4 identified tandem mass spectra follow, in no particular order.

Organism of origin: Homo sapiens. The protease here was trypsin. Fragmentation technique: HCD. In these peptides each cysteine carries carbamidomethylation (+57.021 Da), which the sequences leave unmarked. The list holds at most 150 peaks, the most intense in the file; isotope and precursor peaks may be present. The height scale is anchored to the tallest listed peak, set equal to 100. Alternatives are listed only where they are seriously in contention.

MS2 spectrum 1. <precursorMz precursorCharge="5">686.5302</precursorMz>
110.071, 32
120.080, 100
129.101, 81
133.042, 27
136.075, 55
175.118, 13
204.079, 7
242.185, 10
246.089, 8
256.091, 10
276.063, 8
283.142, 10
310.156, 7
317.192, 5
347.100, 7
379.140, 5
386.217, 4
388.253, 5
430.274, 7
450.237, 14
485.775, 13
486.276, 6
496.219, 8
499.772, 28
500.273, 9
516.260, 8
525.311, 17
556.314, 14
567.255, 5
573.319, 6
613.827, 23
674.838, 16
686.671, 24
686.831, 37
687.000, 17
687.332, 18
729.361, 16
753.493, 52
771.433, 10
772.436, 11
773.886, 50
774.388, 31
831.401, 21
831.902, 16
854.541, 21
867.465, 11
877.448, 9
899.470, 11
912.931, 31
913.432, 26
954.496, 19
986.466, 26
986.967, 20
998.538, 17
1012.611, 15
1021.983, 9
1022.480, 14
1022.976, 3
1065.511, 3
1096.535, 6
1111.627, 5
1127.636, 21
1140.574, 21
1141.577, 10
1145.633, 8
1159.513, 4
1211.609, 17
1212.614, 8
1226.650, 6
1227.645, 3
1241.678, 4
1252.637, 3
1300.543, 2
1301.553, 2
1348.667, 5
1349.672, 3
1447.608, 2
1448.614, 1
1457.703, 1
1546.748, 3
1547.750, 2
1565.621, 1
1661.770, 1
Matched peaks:
- Imm-H, 110.071
- Imm-F, 120.080
- y1-H2O, 129.101
- Imm-C(cam), 133.042
- Imm-Y, 136.075
- b2, 242.185
- int DC, 276.063
- int DCA, 347.100
- int CAF, 379.140
- y3, 388.253
- b8++, 450.237
- b9++, 499.772
- b9++ iso1, 500.273
- y14+++, 516.260
- y4, 525.311
- b10++, 556.314
- b11++, 613.827
- y12++, 674.838
- b13++, 729.361
- y14++, 773.886
- y14++ iso1, 774.388
- y15++, 831.401
- y15++ iso1, 831.902
- y8, 867.465
- b8, 899.470
- y16++, 912.931
- y16++ iso1, 913.432
- y9, 954.496
- y17++, 986.466
- y17++ iso1, 986.967
- b9, 998.538
- y18++, 1021.983
- y18++ iso1, 1022.480
- y18++ iso2, 1022.976
- b10, 1111.627
- y10, 1140.574
- y10 iso1, 1141.577
- y20++, 1159.513
- y11, 1211.609
- y11 iso1, 1212.614
- b11, 1226.650
- b11 iso1, 1227.645
- y12, 1348.667
- y12 iso1, 1349.672
- b13, 1457.703
Candidate: LKYQHTGAVLDCAFYDPTHAWSGGLDHQLK
Match probability: 99%

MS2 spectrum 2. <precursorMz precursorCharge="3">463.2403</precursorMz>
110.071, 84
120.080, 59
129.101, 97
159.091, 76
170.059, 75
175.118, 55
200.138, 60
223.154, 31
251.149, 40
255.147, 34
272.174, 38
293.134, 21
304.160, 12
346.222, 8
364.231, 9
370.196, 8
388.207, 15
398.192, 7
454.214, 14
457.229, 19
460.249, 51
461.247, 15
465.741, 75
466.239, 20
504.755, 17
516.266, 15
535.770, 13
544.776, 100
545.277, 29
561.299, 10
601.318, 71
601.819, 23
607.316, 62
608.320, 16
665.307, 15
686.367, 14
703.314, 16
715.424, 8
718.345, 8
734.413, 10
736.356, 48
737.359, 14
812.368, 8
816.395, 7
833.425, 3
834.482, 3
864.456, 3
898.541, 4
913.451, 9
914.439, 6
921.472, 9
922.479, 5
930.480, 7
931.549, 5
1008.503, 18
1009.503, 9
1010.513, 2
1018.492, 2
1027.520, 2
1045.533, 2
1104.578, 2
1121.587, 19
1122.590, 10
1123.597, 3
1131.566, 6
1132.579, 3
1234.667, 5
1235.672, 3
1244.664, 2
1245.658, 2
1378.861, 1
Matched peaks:
- Imm-W, 159.091
- y1, 175.118
- a2, 272.174
- y7-NH3++, 457.229
- y7++, 465.741
- y7++ iso1, 466.239
- y8++, 516.266
- y9-H2O++, 535.770
- y9++, 544.776
- y9++ iso1, 545.277
- y10++, 601.318
- y10++ iso1, 601.819
- y5-NH3, 703.314
- y6-NH3, 816.395
- y6, 833.425
- y7-NH3, 913.451
- y7, 930.480
Candidate: WLGTPIEEMRR
Match probability: 99%

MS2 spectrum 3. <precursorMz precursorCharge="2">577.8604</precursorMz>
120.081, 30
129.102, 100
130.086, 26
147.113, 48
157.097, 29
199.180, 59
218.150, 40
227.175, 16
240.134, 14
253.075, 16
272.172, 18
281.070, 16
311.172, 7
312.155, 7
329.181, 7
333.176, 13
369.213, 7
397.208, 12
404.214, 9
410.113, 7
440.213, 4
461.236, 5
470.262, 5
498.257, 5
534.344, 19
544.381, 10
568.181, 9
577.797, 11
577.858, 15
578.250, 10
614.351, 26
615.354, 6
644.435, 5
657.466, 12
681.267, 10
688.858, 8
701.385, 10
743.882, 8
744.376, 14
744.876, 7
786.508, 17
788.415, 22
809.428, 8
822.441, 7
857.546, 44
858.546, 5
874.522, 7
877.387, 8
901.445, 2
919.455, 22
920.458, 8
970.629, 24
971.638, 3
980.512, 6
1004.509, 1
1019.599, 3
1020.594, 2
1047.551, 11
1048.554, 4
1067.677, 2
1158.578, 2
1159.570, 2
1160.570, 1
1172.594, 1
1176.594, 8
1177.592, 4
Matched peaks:
- y1-H2O, 129.102
- y1-NH3, 130.086
- y1, 147.113
- a2, 157.097
- b4, 369.213
- a5, 470.262
- b5, 498.257
- y10++, 534.344
- y5, 544.381
- p++, 577.858
- y6, 657.466
- y7, 786.508
- y8, 857.546
- y8 iso1, 858.546
- y9, 970.629
- y9 iso1, 971.638
- y10, 1067.677
Candidate: SPLAELGVLKK
Match probability: 99%

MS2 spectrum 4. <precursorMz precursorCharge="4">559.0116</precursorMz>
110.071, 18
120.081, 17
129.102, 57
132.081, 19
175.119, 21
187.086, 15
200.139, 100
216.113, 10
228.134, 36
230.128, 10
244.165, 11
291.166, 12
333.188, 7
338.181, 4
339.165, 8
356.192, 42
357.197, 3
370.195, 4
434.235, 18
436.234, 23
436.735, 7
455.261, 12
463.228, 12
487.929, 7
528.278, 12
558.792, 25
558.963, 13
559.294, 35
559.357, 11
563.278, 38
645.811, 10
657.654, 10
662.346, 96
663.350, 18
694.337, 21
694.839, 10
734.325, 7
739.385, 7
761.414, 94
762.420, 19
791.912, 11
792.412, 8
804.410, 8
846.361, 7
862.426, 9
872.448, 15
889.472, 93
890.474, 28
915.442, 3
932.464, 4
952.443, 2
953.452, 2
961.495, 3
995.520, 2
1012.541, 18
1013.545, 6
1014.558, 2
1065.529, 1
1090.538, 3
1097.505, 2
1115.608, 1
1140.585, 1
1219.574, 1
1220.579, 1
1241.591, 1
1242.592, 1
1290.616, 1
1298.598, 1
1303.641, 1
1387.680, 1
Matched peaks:
- y1-H2O, 129.102
- a2, 230.128
- y3, 291.166
- y13+++, 463.228
- y12++, 645.811
- y13++, 694.337
- y13++ iso1, 694.839
- y7, 734.325
- b7, 846.361
- y8, 862.426
- y9, 961.495
- y10, 1090.538
- y11, 1219.574
- y11 iso1, 1220.579
- y12, 1290.616
- y13, 1387.680
Candidate: AWDKESEPAEEVKQEADSGK
Match probability: 90%